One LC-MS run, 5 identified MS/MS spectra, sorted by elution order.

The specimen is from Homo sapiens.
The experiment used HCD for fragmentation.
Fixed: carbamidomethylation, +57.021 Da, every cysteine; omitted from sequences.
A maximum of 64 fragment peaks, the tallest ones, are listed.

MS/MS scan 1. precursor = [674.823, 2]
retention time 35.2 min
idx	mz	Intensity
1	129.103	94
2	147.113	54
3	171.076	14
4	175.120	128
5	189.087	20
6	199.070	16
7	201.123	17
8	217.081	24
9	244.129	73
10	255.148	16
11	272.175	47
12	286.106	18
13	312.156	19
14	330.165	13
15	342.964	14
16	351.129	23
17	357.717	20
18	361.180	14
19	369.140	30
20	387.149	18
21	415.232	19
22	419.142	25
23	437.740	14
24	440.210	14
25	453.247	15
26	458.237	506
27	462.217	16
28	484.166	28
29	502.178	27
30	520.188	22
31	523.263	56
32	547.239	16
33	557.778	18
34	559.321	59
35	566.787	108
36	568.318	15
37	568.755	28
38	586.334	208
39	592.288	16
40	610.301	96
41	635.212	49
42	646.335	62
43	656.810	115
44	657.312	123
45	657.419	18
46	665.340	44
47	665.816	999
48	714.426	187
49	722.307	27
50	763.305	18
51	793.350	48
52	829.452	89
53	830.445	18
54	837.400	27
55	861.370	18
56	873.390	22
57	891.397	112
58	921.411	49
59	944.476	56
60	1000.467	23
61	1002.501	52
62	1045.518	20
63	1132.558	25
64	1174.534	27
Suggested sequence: ESSTDDKKPGER - 99%
Explained peaks: y1 = 175.120, y3 = 361.180, y4 = 458.237, y5 = 586.334, y6 = 714.426, y6^2 = 357.717, y7 = 829.452, y7^2 = 415.232, y8 = 944.476, y9 = 1045.518, y9^2 = 523.263, y10 = 1132.558, y10^2 = 566.787, y11^2 = 610.301, b2 = 217.081, b5 = 520.188, b6 = 635.212, b7 = 763.305, b8 = 891.397, b11 = 1174.534, y5-H2O = 568.318, y10-H2O^2 = 557.778, b2-H2O = 199.070, b3-H2O = 286.106, b4-H2O = 387.149, b5-H2O = 502.178, b8-H2O = 873.390, a2 = 189.087, parent-H2O^2 = 665.816, internal DK = 244.129, internal STDD = 419.142

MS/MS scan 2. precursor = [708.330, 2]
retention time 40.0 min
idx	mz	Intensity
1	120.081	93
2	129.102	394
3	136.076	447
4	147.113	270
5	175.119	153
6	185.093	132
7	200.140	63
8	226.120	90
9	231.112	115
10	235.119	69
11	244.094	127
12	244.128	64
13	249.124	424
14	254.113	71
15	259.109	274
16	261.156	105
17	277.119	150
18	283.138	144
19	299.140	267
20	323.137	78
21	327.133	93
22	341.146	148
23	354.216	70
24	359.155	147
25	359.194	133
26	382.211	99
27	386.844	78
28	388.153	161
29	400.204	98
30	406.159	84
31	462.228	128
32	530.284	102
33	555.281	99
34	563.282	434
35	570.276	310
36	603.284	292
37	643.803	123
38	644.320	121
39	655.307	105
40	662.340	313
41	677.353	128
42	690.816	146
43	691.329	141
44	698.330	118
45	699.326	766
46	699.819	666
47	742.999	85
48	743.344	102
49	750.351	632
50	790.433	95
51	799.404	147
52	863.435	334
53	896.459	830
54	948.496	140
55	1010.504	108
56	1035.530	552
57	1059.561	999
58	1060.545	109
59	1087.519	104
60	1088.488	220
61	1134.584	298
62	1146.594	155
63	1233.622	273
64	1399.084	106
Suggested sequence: EFENPHVTSNNK - 99%
Explained peaks: y1 = 147.113, y2 = 261.156, y4 = 462.228, y5 = 563.282, y6 = 662.340, y7 = 799.404, y7^2 = 400.204, y8 = 896.459, y9 = 1010.504, y10^2 = 570.276, y11^2 = 643.803, b2 = 277.119, b3 = 406.159, y1-H2O = 129.102, y2-NH3 = 244.128, b2-H2O = 259.109, b3-H2O = 388.153, a2 = 249.124, parent-H2O^2 = 699.326, parent-NH3^2 = 699.819, internal ENP-H2O = 323.137, internal ENP = 341.146, immonium F = 120.081

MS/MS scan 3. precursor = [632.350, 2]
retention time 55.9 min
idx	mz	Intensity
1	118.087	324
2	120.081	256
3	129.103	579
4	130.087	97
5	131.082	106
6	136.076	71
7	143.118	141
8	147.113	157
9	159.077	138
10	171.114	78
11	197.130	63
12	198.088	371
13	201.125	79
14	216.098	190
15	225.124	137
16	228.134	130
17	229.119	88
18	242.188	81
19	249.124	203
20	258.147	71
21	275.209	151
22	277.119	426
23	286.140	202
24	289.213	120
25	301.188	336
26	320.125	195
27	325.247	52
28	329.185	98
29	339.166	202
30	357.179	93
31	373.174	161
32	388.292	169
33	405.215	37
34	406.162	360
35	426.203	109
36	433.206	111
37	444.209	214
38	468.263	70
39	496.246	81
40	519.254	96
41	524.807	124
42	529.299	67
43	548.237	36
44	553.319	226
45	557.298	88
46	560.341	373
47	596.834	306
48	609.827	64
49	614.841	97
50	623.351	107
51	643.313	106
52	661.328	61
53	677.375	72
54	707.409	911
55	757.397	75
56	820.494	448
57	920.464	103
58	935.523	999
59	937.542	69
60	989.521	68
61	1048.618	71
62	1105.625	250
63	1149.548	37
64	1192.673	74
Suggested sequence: ASGLDIFGDLKK - 99%
Explained peaks: y1 = 147.113, y2 = 275.209, y3 = 388.292, y5 = 560.341, y6 = 707.409, y7 = 820.494, y8 = 935.523, y8^2 = 468.263, y9 = 1048.618, y9^2 = 524.807, y10 = 1105.625, y10^2 = 553.319, y11 = 1192.673, y11^2 = 596.834, b2 = 159.077, b3 = 216.098, b4 = 329.185, b5 = 444.209, b6 = 557.298, y1-H2O = 129.103, y1-NH3 = 130.087, b3-H2O = 198.088, b5-H2O = 426.203, a2 = 131.082, a4 = 301.188, a6 = 529.299, parent-H2O^2 = 623.351, internal GL-CO = 143.118, internal GL = 171.114, internal LD-CO = 201.125, internal LD = 229.119, internal LK = 242.188, internal SGL = 258.147, internal GLD = 286.140, internal FGD = 320.125, internal SGLD = 373.174, internal DIFG = 433.206, immonium F = 120.081

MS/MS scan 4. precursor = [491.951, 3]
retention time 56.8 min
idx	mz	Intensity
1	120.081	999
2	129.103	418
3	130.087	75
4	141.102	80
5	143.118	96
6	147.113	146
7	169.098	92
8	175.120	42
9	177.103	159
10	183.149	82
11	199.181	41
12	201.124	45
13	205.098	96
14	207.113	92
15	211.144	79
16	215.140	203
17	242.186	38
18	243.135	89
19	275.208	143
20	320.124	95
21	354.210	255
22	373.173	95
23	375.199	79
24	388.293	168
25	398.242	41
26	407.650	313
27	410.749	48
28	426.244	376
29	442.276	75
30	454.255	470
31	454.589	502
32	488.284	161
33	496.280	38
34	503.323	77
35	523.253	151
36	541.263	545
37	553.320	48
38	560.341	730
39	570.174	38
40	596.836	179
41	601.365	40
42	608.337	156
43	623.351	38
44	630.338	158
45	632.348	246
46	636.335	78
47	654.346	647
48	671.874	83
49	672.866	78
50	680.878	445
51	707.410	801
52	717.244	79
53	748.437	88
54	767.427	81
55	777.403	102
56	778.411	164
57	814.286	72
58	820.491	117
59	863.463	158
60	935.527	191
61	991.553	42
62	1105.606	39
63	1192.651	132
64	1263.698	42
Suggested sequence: LPASGLDIFGDLKK - 99%
Explained peaks: y1 = 147.113, y2 = 275.208, y3 = 388.293, y4 = 503.323, y5 = 560.341, y6 = 707.410, y6^2 = 354.210, y7 = 820.491, y7^2 = 410.749, y8 = 935.527, y10 = 1105.606, y10^2 = 553.320, y11 = 1192.651, y11^2 = 596.836, y12 = 1263.698, y12^2 = 632.348, y13^2 = 680.878, y13^3 = 454.255, b2 = 211.144, b7 = 654.346, b8 = 767.427, y1-H2O = 129.103, y1-NH3 = 130.087, y12-H2O^2 = 623.351, y13-H2O^2 = 671.874, b7-H2O = 636.335, a2 = 183.149, internal PA-CO = 141.102, internal PA = 169.098, internal FG-CO = 177.103, internal FG = 205.098, internal LK = 242.186, internal FGD = 320.124, internal SGLD = 373.173, internal PASGLD = 541.263, immonium F = 120.081, y13^3 iso1 = 454.589

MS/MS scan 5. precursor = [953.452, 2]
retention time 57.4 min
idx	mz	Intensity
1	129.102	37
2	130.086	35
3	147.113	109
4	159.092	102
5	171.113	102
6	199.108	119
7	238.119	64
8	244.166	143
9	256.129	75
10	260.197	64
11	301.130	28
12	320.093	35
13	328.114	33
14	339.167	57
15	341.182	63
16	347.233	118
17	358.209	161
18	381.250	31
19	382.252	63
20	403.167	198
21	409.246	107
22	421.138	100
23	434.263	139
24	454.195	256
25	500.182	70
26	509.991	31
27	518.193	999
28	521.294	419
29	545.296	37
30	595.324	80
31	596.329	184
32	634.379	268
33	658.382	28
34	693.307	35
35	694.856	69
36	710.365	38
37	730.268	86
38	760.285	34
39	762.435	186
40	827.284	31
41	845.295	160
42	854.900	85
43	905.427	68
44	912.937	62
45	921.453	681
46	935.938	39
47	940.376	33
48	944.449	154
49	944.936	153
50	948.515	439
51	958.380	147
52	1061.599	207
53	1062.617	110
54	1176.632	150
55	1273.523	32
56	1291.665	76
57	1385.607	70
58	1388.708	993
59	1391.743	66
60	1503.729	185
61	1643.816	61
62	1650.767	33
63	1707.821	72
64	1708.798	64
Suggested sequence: PTGM(+15.99)DPDDIWQLSSSLK - 99%
Explained peaks: y1 = 147.113, y2 = 260.197, y3 = 347.233, y4 = 434.263, y5 = 521.294, y6 = 634.379, y7 = 762.435, y8 = 948.515, y9 = 1061.599, y10 = 1176.632, y11 = 1291.665, y12 = 1388.708, y12^2 = 694.856, y13 = 1503.729, y14 = 1650.767, b2 = 199.108, b3 = 256.129, b4 = 403.167, b5 = 518.193, b7 = 730.268, b8 = 845.295, b9 = 958.380, b12 = 1385.607, y1-H2O = 129.102, y1-NH3 = 130.086, b3-H2O = 238.119, b4-CH4SO = 339.167, b5-CH4SO = 454.195, b5-H2O = 500.182, b8-H2O = 827.284, b9-H2O = 940.376, a2 = 171.113, parent-CH4SO^2 = 921.453, parent-H2O^2 = 944.449, parent-NH3^2 = 944.936, internal GM(+15.99)D = 320.093, internal DPD = 328.114, internal TGM(+15.99)D = 421.138, immonium W = 159.092